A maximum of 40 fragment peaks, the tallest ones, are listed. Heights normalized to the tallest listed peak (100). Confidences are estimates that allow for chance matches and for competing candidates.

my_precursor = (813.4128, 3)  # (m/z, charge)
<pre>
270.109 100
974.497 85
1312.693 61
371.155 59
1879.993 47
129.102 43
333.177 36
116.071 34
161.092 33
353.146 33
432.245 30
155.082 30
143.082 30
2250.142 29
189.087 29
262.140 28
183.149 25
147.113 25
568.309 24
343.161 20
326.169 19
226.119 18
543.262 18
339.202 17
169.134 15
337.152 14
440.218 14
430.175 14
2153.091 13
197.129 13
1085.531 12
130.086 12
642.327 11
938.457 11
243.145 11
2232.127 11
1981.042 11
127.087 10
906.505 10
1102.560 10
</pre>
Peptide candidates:
- STPGDTPVENKPIQPTC(cam)AIVADK | secure
Mods: carbamidomethylation on C17
Precursor mass error: +0.3 ppm
Measured neutral mass: 2437.217 Da
Order taken from the database: S1-T2, P7-K11, P12-I13, P15-I19
Fragment assignments: internal PGD = 270.109 | y9 = 974.497 | y12 = 1312.693 | internal TPGD = 371.155 | y17 = 1879.993 | y1-H2O = 129.102 | y3 = 333.177 | a2 = 161.092 | y4 = 432.245 | internal PG = 155.082 | y21 = 2250.142 | b2 = 189.087 | y2 = 262.140 | y1 = 147.113 | internal PVENK = 568.309 | b4 = 343.161 | internal PVE = 326.169 | internal QP = 226.119 | internal PTC(cam)AI = 543.262 | internal PIQ = 339.202 | internal PV-CO = 169.134 | internal PTC(cam)A = 430.175 | y20 = 2153.091 | internal PV = 197.129 | y10-NH3 = 1085.531 | y1-NH3 = 130.086 | internal PTC(cam)AIV = 642.327 | b18-H2O^2 = 938.457 | internal NK = 243.145 | y21-H2O = 2232.127 | y18 = 1981.042 | internal PG-CO = 127.087 | y10 = 1102.560

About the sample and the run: The study's record names Spodoptera frugiperda and Trichoplusia ni. Conditions of this sample: strain: Sf21; material: cells; extract: tryptic peptides, high pH reversed-phase prefractionated; method: MaxQuant Andromeda peak list, HCD FTMS. The protein sample was treated with trypsin for digestion. Peaks come from MaxQuant's processed lists, in which most multiply charged fragments are given as 1+.